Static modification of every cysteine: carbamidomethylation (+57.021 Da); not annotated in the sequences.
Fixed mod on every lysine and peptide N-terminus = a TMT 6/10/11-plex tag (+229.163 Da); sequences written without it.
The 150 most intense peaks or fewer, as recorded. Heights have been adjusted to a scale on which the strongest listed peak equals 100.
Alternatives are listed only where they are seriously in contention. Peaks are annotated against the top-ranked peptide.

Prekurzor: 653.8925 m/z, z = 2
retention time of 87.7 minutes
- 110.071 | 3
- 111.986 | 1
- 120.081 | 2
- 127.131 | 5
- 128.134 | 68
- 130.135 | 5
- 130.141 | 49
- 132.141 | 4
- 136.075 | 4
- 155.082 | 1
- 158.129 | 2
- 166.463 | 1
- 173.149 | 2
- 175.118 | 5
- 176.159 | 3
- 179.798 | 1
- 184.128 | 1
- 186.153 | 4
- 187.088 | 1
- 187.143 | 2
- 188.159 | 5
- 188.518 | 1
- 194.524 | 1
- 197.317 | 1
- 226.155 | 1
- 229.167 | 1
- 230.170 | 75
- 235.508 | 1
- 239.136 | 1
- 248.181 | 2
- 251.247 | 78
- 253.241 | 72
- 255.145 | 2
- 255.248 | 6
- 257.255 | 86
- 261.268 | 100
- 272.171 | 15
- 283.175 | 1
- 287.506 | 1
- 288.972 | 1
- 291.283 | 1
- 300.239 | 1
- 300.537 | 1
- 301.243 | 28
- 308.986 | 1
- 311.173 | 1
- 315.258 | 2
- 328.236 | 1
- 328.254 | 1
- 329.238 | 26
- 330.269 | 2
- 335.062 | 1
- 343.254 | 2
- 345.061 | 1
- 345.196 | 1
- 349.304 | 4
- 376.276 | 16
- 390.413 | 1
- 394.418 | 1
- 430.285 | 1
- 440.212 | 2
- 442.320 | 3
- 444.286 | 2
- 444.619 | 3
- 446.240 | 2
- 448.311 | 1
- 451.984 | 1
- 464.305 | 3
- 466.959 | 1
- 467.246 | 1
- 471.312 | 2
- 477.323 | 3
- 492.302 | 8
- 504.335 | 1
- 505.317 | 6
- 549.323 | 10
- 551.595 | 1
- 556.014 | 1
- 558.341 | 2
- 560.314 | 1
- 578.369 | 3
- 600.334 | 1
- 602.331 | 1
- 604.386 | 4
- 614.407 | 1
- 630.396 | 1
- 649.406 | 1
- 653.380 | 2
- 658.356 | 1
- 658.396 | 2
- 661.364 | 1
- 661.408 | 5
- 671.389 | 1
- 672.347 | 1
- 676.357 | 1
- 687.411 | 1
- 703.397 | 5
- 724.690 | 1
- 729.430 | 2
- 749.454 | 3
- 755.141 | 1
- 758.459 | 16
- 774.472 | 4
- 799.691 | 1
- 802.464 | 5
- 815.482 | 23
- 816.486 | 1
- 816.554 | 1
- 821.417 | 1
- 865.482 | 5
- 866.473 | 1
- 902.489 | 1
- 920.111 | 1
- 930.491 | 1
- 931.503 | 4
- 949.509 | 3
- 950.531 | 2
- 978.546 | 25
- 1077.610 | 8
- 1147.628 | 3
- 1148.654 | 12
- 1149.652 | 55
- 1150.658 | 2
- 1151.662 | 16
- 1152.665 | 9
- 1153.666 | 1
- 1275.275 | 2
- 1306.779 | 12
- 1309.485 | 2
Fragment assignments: 376.276 = y1, 505.317 = y2, 604.386 = y3, 661.408 = y4, 758.459 = y5, 815.482 = y6, 978.546 = y7, 329.238 = b1, 492.302 = b2, 549.323 = b3, 703.397 = b5, 802.464 = b6, 931.503 = b7, 301.243 = a1, 464.305 = a2, 774.472 = a6, 1306.779 = p, 311.173 = GPGV internal, 136.075 = Y immonium, 230.170 = whole tag, 127.131 = tag reporter, 128.134 = tag reporter, 130.135 = tag reporter, 130.141 = tag reporter, 816.486 = y6 13C
Peptide matches:
1. VYGPGVEK	secure
Modified residues: only the fixed ones; Molecular formula: C55[13C]8H101N11[15N]2O16; Mass error: +0.5 ppm; Share of listed intensity explained: 40%; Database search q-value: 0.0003; Source protein: Calponin-homology (CH) domain-containing protein (MGAL_10B092334B, A0A8B6CEG0); Protein's organism: Mytilus galloprovincialis; Observed mass: 1305.770 Da; Residues whose order the peaks leave open: none
Apparently also in the isolation window: VLSEATTK (2+), giving 442.320 = b2, 477.323 = y2, 578.369 = y3, 649.406 = y4, 658.396 = b4, 729.430 = b5, 865.482 = y6

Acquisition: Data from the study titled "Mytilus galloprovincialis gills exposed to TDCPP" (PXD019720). The specimen is from Mytilus galloprovincialis. The sample: run type: fraction series; material: gills; mixed conditions: control, solvent control (acetone) and TDCPP 10 µg/L at 7 and 28 days; extract: high pH reversed-phase peptide fraction; fraction: fraction 5. Digested with trypsin. Which instrument? LTQ Orbitrap Elite.